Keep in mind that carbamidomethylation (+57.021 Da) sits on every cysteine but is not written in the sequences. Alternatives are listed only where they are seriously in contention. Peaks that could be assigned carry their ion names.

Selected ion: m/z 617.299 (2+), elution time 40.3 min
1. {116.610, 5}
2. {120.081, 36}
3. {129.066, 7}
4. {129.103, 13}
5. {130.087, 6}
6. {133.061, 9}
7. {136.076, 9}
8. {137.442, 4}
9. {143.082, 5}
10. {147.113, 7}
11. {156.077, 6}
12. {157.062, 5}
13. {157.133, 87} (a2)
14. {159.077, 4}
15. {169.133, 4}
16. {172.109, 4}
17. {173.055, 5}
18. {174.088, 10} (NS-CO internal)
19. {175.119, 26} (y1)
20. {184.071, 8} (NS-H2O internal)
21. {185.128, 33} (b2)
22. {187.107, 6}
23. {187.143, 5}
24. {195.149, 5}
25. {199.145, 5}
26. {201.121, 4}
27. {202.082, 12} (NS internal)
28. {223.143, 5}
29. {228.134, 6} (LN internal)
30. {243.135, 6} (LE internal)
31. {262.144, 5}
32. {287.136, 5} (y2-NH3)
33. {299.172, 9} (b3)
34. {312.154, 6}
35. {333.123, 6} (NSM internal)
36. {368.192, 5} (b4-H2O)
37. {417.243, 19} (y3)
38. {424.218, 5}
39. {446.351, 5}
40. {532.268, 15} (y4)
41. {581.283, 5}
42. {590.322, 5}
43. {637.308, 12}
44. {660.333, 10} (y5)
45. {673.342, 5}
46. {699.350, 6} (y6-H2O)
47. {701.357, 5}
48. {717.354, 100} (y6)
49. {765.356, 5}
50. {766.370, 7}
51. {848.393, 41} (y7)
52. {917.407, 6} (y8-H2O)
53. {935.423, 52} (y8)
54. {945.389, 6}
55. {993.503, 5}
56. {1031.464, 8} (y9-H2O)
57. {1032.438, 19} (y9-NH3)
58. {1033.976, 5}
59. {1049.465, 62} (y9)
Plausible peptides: {"ALNSMGQDLER": "99%"}
PTMs: none | Molecular formula: C49H84N16O19S | Calculated monoisotopic mass: 1232.5819 Da | Explained intensity: 70% | Bond coverage: 8 of 10 | Protein's organism: Homo sapiens

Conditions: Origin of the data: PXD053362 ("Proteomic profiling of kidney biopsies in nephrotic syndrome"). The sample was sourced from Homo sapiens. Sample details: material: laser-microdissected kidney biopsy tissue (FFPE); clinical group: idiopathic nephrotic syndrome. Digested with trypsin. The fragmentation method was HCD, and the measurements were made on Orbitrap Exploris 480.